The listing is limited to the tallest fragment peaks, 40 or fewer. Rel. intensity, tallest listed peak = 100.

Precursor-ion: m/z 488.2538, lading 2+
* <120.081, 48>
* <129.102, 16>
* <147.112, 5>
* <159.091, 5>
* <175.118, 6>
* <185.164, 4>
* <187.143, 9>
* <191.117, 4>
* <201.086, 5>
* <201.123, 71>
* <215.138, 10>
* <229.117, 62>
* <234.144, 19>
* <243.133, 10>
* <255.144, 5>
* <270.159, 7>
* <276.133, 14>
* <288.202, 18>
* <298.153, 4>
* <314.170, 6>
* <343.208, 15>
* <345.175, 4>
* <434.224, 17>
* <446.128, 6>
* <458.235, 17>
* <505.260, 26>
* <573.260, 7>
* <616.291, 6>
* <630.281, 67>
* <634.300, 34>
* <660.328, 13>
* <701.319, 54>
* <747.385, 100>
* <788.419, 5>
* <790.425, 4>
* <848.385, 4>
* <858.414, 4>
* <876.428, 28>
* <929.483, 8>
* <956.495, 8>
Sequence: VELEAAESK
Posterior probability: 99%
Next best: none
Mods: none
Formula: C41H70N10O17
Theoretical neutral mass: 974.4920 Da
Mass error: +1.0 ppm
Intensity explained: 56%
Bond coverage: 7 of 8
Stretches of unproven order: A6-E7
Fragment assignments: 129.102 is y1-H2O, 147.112 is y1, 201.086 is EA internal, 201.123 is a2, 215.138 is EL-CO internal, 229.117 is b2, 234.144 is y2, 243.133 is EL internal, 314.170 is LEA internal, 345.175 is y3-H2O, 434.224 is y4, 505.260 is y5, 616.291 is y6-H2O, 634.300 is y6, 747.385 is y7, 858.414 is y8-H2O, 876.428 is y8

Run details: The sample was sourced from Arabidopsis thaliana. The sample: strain: Col-0; extract: anti-YFP co-immunoprecipitate. Proteins were subjected to digestion with trypsin. Which instrument? Q Exactive. Peaks come from MaxQuant's processed lists, in which most multiply charged fragments are given as 1+.